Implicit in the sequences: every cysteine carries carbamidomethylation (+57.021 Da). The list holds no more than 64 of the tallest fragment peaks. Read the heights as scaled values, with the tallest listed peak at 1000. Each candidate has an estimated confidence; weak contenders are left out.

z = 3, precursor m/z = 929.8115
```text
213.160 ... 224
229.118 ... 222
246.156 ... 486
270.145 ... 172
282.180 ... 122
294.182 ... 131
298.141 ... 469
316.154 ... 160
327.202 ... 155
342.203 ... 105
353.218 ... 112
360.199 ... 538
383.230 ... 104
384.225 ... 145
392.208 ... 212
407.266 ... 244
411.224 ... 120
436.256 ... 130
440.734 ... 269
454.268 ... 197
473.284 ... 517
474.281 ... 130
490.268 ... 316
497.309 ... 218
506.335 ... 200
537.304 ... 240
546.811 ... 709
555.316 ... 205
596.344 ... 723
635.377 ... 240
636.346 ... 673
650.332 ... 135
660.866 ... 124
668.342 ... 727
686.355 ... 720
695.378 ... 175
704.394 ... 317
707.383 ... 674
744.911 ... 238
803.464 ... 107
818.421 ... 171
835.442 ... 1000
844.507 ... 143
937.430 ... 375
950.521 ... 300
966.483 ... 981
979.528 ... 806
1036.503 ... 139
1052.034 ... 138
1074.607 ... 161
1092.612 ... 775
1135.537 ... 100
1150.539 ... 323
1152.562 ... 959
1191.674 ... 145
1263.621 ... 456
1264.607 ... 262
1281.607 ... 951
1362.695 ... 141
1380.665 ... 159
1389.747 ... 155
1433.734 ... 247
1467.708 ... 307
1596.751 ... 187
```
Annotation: 246.16 is y2 +AR; 360.20 is y3 +N; 473.28 is y4 +L; 636.35 is y5 +Y; 707.38 is y6 +A; 835.44 is y7 +Q; 966.48 is y8 +M; 1152.56 is y9 +W; 1281.61 is y10 +E; 1380.67 is y11 +V; 1467.71 is y12 +S; 1596.75 is y13 +E; 270.15 is b3 +TPA; 383.23 is b4 +L; 454.27 is b5 +A; 555.32 is b6 +T; 686.36 is b7 +M; 979.53 is b10 +PPV; 1092.61 is b11 +L; 1191.67 is b12 +V; 818.42 is y7-NH3; 1135.54 is y9-NH3; 436.26 is b5-H2O; 537.30 is b6-H2O; 668.34 is b7-H2O; 1074.61 is b11-H2O; 1389.75 is b14-H2O; 229.12 is int VE; 282.18 is int PAL; 294.18 is int PPV; 342.20 is int LVE; 353.22 is int PALA; 407.27 is int PPVL; 506.34 is int PPVLV; 635.38 is int PPVLVE
Proposed peptides:
  TPALATMPPVLVESVEWMQAYLNAR (near certain, 98%)
Modifications: none
Molecular formula: C126H199N31O36S2
Calculated monoisotopic mass: 2786.4135 Da
Precursor mass error: -0.3 ppm
Share of listed intensity explained: 65%
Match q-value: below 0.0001
Protein match: Uncharacterized protein (MXAN_2454, Q1D9J9)
Residues: 86-110
Species: Myxococcus xanthus
Measured neutral mass: 2786.413 Da
Residues the ladder does not order: T1-A3, P8-V10, A24-R25
Probably mixed in: LVGGVAVINVGAATETEMK/2 at m/z 930.00, with 213.16 is b2; 327.20 is b4; 497.31 is b6; 937.43 is y9; 1036.50 is y10; 1150.54 is y11; 1263.62 is y12; 1362.70 is y13; 1433.73 is y14

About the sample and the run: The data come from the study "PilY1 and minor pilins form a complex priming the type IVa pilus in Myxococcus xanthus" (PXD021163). Species sampled: Myxococcus xanthus DK 1622. Conditions of this sample: strain: DK1622 derivative. Digestion of the proteins employed trypsin. Recorded on Q Exactive.